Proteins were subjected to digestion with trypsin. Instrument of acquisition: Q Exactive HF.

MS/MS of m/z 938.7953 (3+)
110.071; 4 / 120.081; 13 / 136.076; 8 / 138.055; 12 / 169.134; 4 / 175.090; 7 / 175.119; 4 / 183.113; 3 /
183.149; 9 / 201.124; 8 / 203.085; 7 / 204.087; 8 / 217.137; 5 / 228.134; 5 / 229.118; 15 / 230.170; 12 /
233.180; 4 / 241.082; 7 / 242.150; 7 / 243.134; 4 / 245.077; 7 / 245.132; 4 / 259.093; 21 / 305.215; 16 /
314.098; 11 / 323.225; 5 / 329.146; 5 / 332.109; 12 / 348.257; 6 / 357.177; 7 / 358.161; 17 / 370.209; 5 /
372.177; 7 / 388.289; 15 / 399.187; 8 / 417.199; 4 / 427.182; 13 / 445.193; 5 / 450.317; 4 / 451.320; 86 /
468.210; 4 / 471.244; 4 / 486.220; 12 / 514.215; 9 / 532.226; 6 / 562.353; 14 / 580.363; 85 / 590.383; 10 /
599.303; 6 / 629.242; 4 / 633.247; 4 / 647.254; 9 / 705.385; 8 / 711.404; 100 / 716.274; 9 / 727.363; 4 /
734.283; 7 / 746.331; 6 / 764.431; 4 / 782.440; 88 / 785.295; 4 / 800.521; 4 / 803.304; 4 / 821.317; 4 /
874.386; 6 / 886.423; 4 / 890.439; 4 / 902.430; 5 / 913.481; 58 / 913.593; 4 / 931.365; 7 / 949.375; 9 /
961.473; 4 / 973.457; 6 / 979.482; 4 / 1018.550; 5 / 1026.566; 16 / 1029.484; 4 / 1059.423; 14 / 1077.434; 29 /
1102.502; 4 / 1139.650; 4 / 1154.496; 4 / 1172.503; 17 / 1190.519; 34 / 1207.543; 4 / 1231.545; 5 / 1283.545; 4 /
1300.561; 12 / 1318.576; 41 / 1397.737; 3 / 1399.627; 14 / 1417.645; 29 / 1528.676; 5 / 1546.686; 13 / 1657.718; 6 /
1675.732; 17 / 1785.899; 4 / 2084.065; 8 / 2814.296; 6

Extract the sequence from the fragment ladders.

The precursor has m/z 938.7953 and charge 3+, which gives a neutral mass of 2813.364 Da.

y series, read from the C-terminus, beginning at water plus a proton (19.018):
y1 451.320: +432.302 = K(+304.21)
y2 580.363: +129.043 = E
y3 711.404: +131.041 = M
y4 782.440: +71.036 = A
y5 913.481: +131.041 = M
y6 1026.566: +113.085 = L/I
y7 1139.650: +113.084 = L/I
y9 1397.737: +258.087 = possibly E + E
Step from the final y ion to the whole peptide (MH+): 1416.63 = an unread stretch

Series: b; read from: N-terminus; start: a proton (1.007):
b2 245.077: +244.070 = maybe D + E, or M(+15.99) + P; order not shown
b3 332.109: +87.032 = S
b4 445.193: +113.084 = L/I
b5 532.226: +87.033 = S
b6 647.254: +115.028 = D
b7 734.283: +87.029 = S
b8 821.317: +87.034 = S
b9 949.375: +128.058 = Q
b10 1077.434: +128.059 = Q
b11 1190.519: +113.085 = L/I
b12 1318.576: +128.057 = Q
b13 1417.645: +99.069 = V
b14 1546.686: +129.041 = E
b15 1675.732: +129.046 = E

So far the sequence reads (244.070 Da)SLSDSSQQLQVEELLMAMEK[TMTpro], with masses in place of the unread parts. L = Leu or Ile.

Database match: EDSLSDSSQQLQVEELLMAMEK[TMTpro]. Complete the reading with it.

The gap of 244.070 is ED, calculated 244.070.
The peptide's calculated mass is 2813.364 Da.

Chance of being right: 99%
What each peak is: 451.320: y1; 580.363: y2; 711.404: y3; 782.440: y4; 913.481: y5; 1026.566: y6; 1139.650: y7; 1397.737: y9; 245.077: b2; 332.109: b3; 445.193: b4; 532.226: b5; 647.254: b6; 734.283: b7; 821.317: b8; 949.375: b9; 1077.434: b10; 1190.519: b11; 1318.576: b12; 1417.645: b13; 1546.686: b14; 1675.732: b15; 562.353: y2-H2O; 764.431: y4-H2O; 314.098: b3-H2O; 427.182: b4-H2O; 514.215: b5-H2O; 629.242: b6-H2O; 716.274: b7-H2O; 803.304: b8-H2O; 931.365: b9-H2O; 1059.423: b10-H2O; 1172.503: b11-H2O; 1300.561: b12-H2O; 1399.627: b13-H2O; 1528.676: b14-H2O; 1657.718: b15-H2O; 417.199: a4; 175.090: internal MA-CO; 183.113: internal SL-H2O; 201.124: internal SL; 203.085: internal MA; 217.137: internal LM-CO; 228.134: internal QV; 229.118: internal VE; 241.082: internal EE-H2O; 242.150: internal QL; 243.134: internal EL; 245.132: internal LM; 259.093: internal EE; 357.177: internal QVE; 358.161: internal VEE; 370.209: internal QQL; 372.177: internal EEL; 471.244: internal VEEL; 486.220: internal QVEE; 305.215: tag ion